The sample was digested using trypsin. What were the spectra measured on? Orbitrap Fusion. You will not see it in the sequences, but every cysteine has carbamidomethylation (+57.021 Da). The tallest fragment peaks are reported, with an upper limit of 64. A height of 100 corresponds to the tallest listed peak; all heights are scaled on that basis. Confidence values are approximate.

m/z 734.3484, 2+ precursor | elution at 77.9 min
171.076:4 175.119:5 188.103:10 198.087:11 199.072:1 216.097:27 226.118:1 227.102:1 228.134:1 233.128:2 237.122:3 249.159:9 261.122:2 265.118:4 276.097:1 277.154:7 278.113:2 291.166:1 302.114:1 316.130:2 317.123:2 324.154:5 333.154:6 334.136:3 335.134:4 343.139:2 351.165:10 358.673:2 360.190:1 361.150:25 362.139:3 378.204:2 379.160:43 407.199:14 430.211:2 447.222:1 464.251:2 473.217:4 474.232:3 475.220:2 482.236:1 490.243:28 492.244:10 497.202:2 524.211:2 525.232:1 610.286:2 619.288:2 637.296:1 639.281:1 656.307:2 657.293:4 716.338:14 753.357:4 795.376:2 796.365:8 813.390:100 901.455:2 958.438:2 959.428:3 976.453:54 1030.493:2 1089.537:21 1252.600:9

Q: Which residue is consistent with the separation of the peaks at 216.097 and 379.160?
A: The gap equals 163.063 and corresponds to tyrosine (Y), which has a residue mass of 163.063.

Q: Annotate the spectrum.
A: 175.12 = y1+ +R, 490.24 = y4+ +PSM, 619.29 = y5+ +E, 716.34 = y6+ +P, 358.67 = y6++, 813.39 = y7+ +P, 407.20 = y7++, 976.45 = y8+ +Y, 1089.54 = y9+ +I, 1252.60 = y10+ +Y, 216.10 = b2+ +NT, 379.16 = b3+ +Y, 492.24 = b4+ +I, 473.22 = y4-NH3+, 795.38 = y7-H2O+, 796.37 = y7-NH3+, 958.44 = y8-H2O+, 959.43 = y8-NH3+, 198.09 = b2-H2O+, 199.07 = b2-NH3+, 361.15 = b3-H2O+, 474.23 = b4-H2O+, 475.22 = b4-NH3+, 637.30 = b5-H2O+, 188.10 = a2+, 351.17 = a3+, 464.25 = a4+, 227.10 = internal PE, 233.13 = internal YP-CO, 237.12 = internal TY-CO, 249.16 = internal YI-CO, 261.12 = internal YP, 265.12 = internal TY, 277.15 = internal YI, 316.13 = internal PSM, 324.15 = internal PPE, 360.19 = internal TYI-H2O, 378.20 = internal TYI, 639.28 = internal PPEPSM

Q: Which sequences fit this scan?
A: NTYIYPPEPSMR
Confidence in the match: almost certain
Next best: n/a

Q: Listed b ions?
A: b2, b3 and b4.

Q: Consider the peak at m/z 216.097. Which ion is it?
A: m/z 216.097 corresponds to b2+, i.e. the first 2 residues (NT), charge 1+.

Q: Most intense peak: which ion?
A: m/z 813.390 is due to y7+, that is, the last 7 residues (PPEPSMR), charge 1+.